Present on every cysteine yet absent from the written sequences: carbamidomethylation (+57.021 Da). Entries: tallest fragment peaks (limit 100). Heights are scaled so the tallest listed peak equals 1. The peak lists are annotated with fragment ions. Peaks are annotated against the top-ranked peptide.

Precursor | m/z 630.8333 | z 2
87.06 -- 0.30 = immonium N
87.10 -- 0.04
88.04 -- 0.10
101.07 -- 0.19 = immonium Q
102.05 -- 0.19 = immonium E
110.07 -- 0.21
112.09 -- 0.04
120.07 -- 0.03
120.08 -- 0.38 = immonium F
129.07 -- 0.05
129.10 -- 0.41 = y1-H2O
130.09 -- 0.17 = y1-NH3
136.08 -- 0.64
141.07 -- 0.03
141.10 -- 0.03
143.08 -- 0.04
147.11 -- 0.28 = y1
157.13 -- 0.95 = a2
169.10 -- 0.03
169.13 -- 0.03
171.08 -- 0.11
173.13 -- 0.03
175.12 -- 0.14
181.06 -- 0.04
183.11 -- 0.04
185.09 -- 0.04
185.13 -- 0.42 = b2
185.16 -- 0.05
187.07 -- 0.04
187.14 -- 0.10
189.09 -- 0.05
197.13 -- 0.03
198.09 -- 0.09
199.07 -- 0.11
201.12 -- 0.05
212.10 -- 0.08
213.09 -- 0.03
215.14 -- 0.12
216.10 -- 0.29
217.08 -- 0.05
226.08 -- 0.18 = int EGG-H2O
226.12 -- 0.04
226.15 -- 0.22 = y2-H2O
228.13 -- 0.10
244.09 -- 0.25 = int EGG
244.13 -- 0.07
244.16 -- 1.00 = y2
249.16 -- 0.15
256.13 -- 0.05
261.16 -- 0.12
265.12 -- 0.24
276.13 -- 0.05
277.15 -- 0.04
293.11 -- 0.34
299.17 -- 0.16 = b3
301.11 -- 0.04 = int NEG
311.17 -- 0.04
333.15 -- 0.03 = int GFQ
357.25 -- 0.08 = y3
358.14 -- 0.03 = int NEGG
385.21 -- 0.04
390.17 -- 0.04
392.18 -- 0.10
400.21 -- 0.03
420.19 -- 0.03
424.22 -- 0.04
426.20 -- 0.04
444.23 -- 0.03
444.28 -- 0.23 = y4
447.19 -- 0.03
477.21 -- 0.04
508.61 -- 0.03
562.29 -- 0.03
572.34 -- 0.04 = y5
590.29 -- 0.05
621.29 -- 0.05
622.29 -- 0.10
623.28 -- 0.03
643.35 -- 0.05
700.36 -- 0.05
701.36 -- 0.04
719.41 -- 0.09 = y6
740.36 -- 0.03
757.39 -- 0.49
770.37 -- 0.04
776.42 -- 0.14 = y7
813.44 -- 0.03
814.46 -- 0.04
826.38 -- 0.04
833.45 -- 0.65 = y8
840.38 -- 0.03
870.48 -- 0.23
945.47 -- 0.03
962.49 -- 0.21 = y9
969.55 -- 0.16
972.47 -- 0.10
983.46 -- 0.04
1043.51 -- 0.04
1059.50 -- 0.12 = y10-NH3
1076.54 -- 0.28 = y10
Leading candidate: ALNEGGFQSLPK
Chance of being right: 99%
Modifications: none | Precursor error: +0.8 ppm | Explained intensity: 53% | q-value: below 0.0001 | Neutral mass: 1259.652 Da

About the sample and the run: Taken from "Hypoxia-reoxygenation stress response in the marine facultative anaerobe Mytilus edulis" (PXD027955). Sample species: Mytilus edulis. Sample conditions: material: digestive gland mitochondria; extract: phosphoprotein enrichment; treatment: normoxic control. The digesting enzyme was trypsin. Spectra from Q Exactive.